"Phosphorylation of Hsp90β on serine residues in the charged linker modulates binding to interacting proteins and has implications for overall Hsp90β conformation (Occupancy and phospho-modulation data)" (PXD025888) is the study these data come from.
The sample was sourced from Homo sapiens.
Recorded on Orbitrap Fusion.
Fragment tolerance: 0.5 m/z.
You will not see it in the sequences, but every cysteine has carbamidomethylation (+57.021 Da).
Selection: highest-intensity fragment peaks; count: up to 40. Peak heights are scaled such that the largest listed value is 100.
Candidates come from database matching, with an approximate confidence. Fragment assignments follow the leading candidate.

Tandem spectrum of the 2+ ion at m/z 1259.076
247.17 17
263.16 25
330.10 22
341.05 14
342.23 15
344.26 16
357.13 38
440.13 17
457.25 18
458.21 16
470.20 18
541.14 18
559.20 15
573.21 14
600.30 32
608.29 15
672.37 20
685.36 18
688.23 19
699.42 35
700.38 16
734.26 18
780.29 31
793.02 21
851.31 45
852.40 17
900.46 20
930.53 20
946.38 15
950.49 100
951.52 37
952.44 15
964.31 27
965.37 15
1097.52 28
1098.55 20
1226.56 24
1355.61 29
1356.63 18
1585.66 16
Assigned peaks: -
Best match: no confident match